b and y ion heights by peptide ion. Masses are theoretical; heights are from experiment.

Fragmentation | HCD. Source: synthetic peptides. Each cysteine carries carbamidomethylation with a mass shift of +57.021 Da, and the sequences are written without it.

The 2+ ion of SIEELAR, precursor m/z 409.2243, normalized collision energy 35
175.119 21 y1
201.123 13 b2
246.156 10 y2
359.240 18 y3
488.283 25 y4
617.325 100 y5

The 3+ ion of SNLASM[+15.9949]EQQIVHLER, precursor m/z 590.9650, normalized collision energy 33
175.119 13 y1
202.082 100 b2
277.656 4 y4²⁺
304.162 13 y2
315.166 32 b3
383.732 2 y6²⁺
386.203 4 b4
417.246 17 y3
447.761 2 y7²⁺
511.791 4 y8²⁺
554.305 51 y4
576.312 11 y9²⁺
649.830 13 y10²⁺
653.373 39 y5
693.346 47 y11²⁺
728.864 38 y12²⁺
734.367 1 b13²⁺
766.457 23 y6
785.406 11 y13²⁺
894.516 24 y7
1022.574 12 y8
1151.617 12 y9

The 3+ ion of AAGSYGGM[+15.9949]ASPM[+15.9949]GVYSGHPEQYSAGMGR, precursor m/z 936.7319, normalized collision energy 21
143.081 3 b2
200.103 3 b3
287.135 12 b4
450.198 16 b5
491.239 3 y5
507.220 5 b6
548.248 5 y10²⁺
564.241 3 b7
645.288 5 y12²⁺
688.804 8 y13²⁺
711.277 10 b8
770.336 21 y14²⁺
782.314 14 b9
819.870 3 y15²⁺
848.381 11 y16²⁺
857.353 10 b18²⁺
869.346 19 b10
970.425 100 y18²⁺
1013.941 52 y19²⁺
1049.459 37 y20²⁺
1095.489 12 y10
1122.977 10 y21²⁺
1151.488 27 y22²⁺
1179.999 69 y23²⁺
1261.530 15 y24²⁺
1269.524 6 b14
1333.557 4 y26²⁺

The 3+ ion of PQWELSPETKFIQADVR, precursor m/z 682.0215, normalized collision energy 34
175.119 12 y1
226.119 59 b2
274.187 100 y2
389.214 4 y3
412.198 10 b3
460.251 7 y4
488.782 3 y8²⁺
539.306 5 y9²⁺
541.241 12 b4
588.310 21 y5
652.354 21 y11²⁺
654.325 6 b5
672.335 3 b11²⁺
695.870 13 y12²⁺
701.394 26 y6
741.357 7 b6
752.412 5 y13²⁺
816.933 6 y14²⁺
848.462 42 y7
909.973 11 y15²⁺
967.452 1 b8
976.557 9 y8
1077.605 9 y9
1206.648 3 y10
1303.700 19 y11
1390.733 6 y12
1503.817 3 y13

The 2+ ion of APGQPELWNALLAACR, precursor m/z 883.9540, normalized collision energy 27
169.097 6 b2
175.119 4 y1
226.119 4 b3
335.150 4 y2
354.177 58 b4
406.187 8 y3
477.224 13 y4
580.273 4 b6
590.308 8 y5
693.357 8 b7
703.392 8 y6
707.369 32 y12²⁺
771.398 4 y13²⁺
774.429 8 y7
799.909 2 y14²⁺
848.435 25 y15²⁺
879.436 6 b8
888.472 19 y8
1074.551 26 y9
1177.600 2 b11
1187.635 11 y10
1290.684 4 b12
1316.678 4 y11
1413.731 100 y12
1598.811 9 y14

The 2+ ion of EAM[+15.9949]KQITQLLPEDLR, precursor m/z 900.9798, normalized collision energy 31
175.119 21 y1
288.203 71 y2
348.122 7 b3
403.230 5 y3
476.217 3 b4
604.276 12 b5
629.325 100 y5
717.360 13 b6
727.422 14 y12²⁺
742.409 32 y6
800.940 9 y13²⁺
836.459 3 y14²⁺
855.493 23 y7
983.552 17 y8
1059.550 4 b9
1084.600 65 y9
1172.634 12 b10
1197.684 41 y10
1325.742 35 y11

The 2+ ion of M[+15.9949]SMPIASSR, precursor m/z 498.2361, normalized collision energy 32
175.119 3 y1
235.075 36 b2
262.151 2 y2
315.682 14 y6²⁺
349.183 4 y3
366.115 20 b3
381.202 2 y7²⁺
420.220 12 y4
533.304 7 y5
630.357 100 y6
761.397 12 y7
848.429 7 y8

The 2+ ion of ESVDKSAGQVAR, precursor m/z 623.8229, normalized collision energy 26
175.119 17 y1
246.156 10 y2
408.738 30 y8²⁺
431.177 17 b4
466.251 20 y9²⁺
473.283 11 y4
515.786 31 y10²⁺
530.305 22 y5
559.302 42 y11²⁺
601.342 26 y6
646.304 15 b6
688.374 100 y7
816.469 38 y8
931.496 27 y9

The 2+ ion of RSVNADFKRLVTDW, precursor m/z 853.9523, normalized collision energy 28
205.097 1 y1
537.794 3 b9²⁺
643.316 18 b6
643.870 3 b11²⁺
751.907 100 b13²⁺
1064.589 11 y8

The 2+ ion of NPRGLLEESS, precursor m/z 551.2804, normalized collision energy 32
106.050 23 y1
193.082 50 y2
326.200 5 b6²⁺
368.204 7 b3
390.722 16 b7²⁺
455.243 7 b8²⁺
538.310 29 b5
651.394 65 b6
780.436 100 b7
909.479 75 b8
996.511 7 b9

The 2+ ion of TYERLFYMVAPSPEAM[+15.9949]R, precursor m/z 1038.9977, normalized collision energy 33
175.119 50 y1
265.118 14 b2
393.191 18 y3
550.262 30 b4
663.346 5 b5
803.372 13 y7
810.414 100 b6
842.421 15 y14²⁺
842.906 11 b14²⁺
874.409 14 y8
973.478 18 y9
1104.518 16 y10
1203.587 51 b9
1274.624 45 b10
1414.649 5 y12
1458.709 15 b12
1684.804 3 b14

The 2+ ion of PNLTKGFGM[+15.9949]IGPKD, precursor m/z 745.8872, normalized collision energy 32
134.045 9 y1
212.103 100 b2
262.140 16 y2
325.187 50 b3
359.193 25 y3
408.224 10 b8²⁺
416.214 48 y4
426.235 28 b4
554.330 9 b5
611.351 13 b6
679.368 11 b13²⁺
697.361 16 y13²⁺
733.355 16 y7
758.420 10 b7
937.445 54 y9
1065.540 26 y10
1132.582 17 b11
1166.587 25 y11
1279.672 14 y12

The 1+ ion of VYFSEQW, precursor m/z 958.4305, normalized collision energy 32
205.097 25 y1
263.139 100 b2
333.156 26 y2
410.207 26 b3
462.198 4 y3
497.239 8 b4
626.282 5 b5
696.299 4 y5
754.341 2 b6